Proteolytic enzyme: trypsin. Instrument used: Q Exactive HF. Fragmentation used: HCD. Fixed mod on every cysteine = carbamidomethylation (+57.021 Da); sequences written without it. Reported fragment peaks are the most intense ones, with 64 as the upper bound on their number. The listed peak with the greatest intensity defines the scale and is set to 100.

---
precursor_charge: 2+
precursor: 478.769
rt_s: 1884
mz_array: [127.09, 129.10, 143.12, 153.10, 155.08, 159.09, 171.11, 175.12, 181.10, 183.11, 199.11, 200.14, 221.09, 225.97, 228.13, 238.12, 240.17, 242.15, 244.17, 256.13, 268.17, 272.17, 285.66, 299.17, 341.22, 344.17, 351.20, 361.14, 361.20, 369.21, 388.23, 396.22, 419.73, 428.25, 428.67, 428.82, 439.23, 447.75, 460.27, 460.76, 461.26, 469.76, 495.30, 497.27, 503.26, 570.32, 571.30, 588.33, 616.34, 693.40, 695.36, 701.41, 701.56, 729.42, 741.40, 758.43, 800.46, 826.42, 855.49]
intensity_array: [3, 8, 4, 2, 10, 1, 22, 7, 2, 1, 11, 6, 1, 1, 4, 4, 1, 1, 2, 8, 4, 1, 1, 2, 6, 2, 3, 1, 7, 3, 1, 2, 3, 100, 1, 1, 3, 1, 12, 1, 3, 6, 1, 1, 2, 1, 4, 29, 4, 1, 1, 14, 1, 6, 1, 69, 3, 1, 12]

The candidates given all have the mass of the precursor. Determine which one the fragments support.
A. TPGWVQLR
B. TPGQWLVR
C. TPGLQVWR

C; TPGLQVWR. Compare the matched b and y ions: 8 for A, 8 for B and 13 for C.

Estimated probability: 0.99
Explained peaks: y(1) = 175.12, y(2) = 361.20, y(3) = 460.27, y(4) = 588.33, y(5) = 701.41, y(5)²⁺ = 351.20, y(6) = 758.43, y(7) = 855.49, y(7)²⁺ = 428.25, b(2) = 199.11, b(3) = 256.13, b(4) = 369.21, b(5) = 497.27, y(2)-NH3 = 344.17, y(4)-NH3 = 571.30, y(6)-NH3 = 741.40, y(7)-NH3²⁺ = 419.73, b(2)-H2O = 181.10, b(3)-H2O = 238.12, a(2) = 171.11, a(3) = 228.13, a(4) = 341.22, parent-H2O²⁺ = 469.76, internal-PG-CO = 127.09, internal-PG = 155.08, internal-LQ = 242.15, internal-PGL = 268.17, internal-GLQ = 299.17, internal-PGLQ = 396.22, imm. W = 159.09